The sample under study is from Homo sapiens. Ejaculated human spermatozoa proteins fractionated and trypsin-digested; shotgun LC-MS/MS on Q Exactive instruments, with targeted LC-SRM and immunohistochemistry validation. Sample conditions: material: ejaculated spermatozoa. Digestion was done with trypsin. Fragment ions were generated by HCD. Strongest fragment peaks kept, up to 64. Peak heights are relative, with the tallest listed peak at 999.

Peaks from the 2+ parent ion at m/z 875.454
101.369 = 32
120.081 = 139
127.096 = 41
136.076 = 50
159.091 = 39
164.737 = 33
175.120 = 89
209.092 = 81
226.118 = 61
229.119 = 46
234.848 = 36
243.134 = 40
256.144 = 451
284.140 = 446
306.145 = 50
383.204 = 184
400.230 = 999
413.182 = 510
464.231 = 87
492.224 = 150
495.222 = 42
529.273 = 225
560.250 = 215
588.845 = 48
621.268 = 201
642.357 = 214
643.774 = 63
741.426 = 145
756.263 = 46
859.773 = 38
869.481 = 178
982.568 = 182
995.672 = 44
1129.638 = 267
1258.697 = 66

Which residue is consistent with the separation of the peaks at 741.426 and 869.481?
The peaks are 128.055 apart, matching glutamine (Q) with residue mass 128.059.

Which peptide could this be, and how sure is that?
(-17.03)-QPPWEFLQVLEPGAR (confidence 99%)

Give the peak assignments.
y4 = 400.230, internal PWE = 413.182, internal PW-CO = 256.144, internal PW = 284.140, y10 = 1129.638, y5 = 529.273, internal PWEF = 560.250, y6 = 642.357, b5 = 621.268, y4-NH3 = 383.204, y9 = 982.568, y8 = 869.481, b4 = 492.224, y7 = 741.426, immonium F = 120.081, y1 = 175.120, a4 = 464.231, b2 = 209.092, internal PGA = 226.118, b3 = 306.145, internal LE = 243.134, immonium W = 159.091

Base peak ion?
m/z 400.230 is identified as y4, representing the last 4 residues (PGAR), charge 1+.

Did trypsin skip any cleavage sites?
None present.